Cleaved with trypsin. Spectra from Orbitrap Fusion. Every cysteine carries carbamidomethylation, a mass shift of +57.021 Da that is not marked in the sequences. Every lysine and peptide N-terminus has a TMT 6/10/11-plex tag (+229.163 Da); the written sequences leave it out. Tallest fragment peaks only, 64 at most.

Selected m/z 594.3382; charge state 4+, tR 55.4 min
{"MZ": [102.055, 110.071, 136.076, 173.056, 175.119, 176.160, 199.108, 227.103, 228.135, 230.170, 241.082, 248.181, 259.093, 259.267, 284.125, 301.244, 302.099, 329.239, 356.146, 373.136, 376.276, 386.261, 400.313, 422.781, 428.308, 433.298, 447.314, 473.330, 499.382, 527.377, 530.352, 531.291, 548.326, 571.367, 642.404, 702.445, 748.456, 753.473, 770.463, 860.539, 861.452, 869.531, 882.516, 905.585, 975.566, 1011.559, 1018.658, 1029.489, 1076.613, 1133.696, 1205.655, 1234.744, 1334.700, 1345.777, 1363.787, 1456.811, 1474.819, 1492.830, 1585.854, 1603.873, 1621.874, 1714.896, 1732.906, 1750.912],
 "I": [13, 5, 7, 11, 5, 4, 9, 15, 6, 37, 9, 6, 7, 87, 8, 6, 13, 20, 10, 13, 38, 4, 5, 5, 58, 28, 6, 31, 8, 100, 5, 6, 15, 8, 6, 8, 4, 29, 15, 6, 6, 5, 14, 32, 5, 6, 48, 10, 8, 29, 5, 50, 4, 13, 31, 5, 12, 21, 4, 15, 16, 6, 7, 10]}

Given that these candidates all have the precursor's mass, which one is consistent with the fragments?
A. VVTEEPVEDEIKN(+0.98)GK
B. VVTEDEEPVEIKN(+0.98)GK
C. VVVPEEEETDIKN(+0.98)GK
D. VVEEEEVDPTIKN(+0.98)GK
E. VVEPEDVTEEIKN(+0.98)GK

The answer is C, VVVPEEEETDIKN(+0.98)GK.

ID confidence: secure
What each peak is: 102.06 (immonium E); 173.06 (internal-N(+0.98)G); 199.11 (internal-PE-CO); 227.10 (internal-PE); 230.17 (cleaved tag); 241.08 (internal-EE-H2O); 259.09 (internal-EE); 301.24 (a1); 329.24 (b1); 356.15 (internal-PEE); 376.28 (y1); 400.31 (a2); 428.31 (b2); 433.30 (y2); 499.38 (a3); 527.38 (b3); 548.33 (y3); 753.47 (b5); 882.52 (b6); 905.59 (y4); 1011.56 (b7); 1133.70 (y6); 1234.74 (y7); 1345.78 (y8-H2O); 1363.79 (y8); 1474.82 (y9-H2O); 1492.83 (y9); 1603.87 (y10-H2O); 1621.87 (y10); 1732.91 (y11-H2O); 1750.91 (y11)